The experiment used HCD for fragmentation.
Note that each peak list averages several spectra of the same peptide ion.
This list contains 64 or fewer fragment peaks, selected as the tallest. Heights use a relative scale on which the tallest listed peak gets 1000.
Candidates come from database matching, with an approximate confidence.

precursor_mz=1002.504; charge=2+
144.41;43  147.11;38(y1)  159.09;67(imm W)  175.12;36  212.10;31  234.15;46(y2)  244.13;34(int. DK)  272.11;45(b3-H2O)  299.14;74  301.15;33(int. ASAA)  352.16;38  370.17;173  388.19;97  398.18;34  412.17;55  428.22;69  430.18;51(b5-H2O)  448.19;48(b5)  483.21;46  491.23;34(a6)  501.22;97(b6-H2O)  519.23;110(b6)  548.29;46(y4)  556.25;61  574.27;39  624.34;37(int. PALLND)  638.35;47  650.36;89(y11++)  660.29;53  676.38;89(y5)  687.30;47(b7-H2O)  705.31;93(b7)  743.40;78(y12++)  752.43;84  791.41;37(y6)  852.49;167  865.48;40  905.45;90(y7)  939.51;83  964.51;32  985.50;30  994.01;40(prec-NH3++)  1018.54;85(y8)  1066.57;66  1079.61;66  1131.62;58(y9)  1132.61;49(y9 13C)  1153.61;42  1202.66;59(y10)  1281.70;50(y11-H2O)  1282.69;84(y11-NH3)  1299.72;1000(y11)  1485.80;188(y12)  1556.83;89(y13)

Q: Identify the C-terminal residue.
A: K = lysine.

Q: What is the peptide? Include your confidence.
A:
1) MSASAAWPALLNDKWQSK | 99%

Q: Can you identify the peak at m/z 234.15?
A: m/z 234.15 is assigned as y2, that is, the last 2 residues (SK), charge 1+.

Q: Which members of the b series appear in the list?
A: b5, b6 and b7.

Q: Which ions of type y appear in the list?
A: y1, y2, y4, y5, y6, y7, y8, y9, y10, y11, y12 and y13.

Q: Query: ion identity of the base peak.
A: It is y11 at m/z 1299.72: the last 11 residues (PALLNDKWQSK), charge 1+.